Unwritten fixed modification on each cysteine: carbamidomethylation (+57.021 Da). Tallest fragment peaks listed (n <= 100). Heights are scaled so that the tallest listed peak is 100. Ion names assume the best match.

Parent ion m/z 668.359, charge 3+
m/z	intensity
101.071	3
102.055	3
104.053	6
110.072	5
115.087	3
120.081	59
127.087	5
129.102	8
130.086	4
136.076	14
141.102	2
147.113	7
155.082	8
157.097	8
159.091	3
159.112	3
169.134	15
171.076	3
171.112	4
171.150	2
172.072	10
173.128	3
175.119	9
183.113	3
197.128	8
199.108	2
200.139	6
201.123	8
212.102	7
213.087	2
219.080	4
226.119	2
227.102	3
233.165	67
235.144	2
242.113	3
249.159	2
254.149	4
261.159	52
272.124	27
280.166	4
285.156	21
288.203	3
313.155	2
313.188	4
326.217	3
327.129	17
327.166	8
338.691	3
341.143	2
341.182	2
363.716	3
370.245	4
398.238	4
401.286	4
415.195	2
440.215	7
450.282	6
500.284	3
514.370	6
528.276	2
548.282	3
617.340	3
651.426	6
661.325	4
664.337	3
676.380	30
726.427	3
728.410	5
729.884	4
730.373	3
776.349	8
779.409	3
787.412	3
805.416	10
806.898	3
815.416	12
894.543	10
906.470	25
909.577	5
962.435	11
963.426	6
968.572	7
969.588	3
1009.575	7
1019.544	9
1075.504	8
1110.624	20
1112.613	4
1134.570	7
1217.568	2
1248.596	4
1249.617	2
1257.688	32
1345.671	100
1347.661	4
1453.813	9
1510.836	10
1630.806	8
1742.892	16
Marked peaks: y1 (147.113); y3 (450.282); y5 (676.380); y5^2 (338.691); y6 (805.416); y7 (906.470); y8 (1019.544); y9 (1134.570); y11 (1345.671); y12^2 (729.884); y14^2 (815.416); y15 (1742.892); b2 (261.159); y1-H2O (129.102); y1-NH3 (130.086); y6-H2O (787.412); y11-H2O^2 (664.337); y14-NH3^2 (806.898); b5-NH3 (528.276); a2 (233.165); int IG (171.112); int GN (172.072); int EP-CO (199.108); int PN (212.102); int EP (227.102); int IGN (285.156); int PND (327.129); int IGNL (398.238); int LPND (440.215); imm E (102.055); imm F (120.081)
Top hit: LFIGNLPNDITEPEFRK
ID confidence: near certain, 99%
Could also be: none in contention
Modifications: none; Calculated mass: 2002.0524 Da; Intensity explained: 56%; Bonds covered: 11 of 16; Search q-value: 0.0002; Precursor neutral mass: 2002.055 Da

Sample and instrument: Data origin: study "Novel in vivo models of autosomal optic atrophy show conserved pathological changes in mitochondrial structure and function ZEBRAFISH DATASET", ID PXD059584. Derived from Danio rerio. Sample conditions: material: larval heads. The enzyme used for digestion was trypsin. Analysis was carried out on Q Exactive. Charge deconvolution was applied to those fragments whose charge was readable.